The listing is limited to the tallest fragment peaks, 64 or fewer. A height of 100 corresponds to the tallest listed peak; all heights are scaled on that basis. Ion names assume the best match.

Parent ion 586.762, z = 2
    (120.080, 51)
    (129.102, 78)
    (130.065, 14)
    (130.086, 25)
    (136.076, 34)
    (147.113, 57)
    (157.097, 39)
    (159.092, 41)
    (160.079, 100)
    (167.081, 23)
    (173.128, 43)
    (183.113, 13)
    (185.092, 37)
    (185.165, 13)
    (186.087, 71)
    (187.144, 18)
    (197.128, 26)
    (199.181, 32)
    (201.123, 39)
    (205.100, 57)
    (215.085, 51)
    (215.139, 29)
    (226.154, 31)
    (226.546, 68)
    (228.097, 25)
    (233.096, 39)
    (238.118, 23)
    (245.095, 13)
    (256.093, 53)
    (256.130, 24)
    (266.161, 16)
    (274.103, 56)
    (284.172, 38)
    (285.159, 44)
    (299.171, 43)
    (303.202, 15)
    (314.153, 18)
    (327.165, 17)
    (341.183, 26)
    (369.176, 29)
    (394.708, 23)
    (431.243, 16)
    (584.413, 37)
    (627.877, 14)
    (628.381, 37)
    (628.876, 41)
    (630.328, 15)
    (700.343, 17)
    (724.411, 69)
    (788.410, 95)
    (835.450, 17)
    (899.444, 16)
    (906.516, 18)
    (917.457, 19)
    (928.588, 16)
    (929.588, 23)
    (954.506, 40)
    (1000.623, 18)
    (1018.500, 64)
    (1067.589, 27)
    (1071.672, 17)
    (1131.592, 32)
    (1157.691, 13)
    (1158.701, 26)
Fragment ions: y1 +K 147.113, y5 700.343, y1-H2O 129.102, y1-NH3 130.086, imm F 120.080, imm Y 136.076, imm W 159.092
First choice: GNWDGWFYK
Match confidence: low, 45%

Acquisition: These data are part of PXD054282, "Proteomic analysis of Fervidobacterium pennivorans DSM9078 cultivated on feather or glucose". The biological source of the sample is Fervidobacterium pennivorans DSM 9078. The proteins underwent trypsin digestion. The measurements were made on Orbitrap Exploris 480.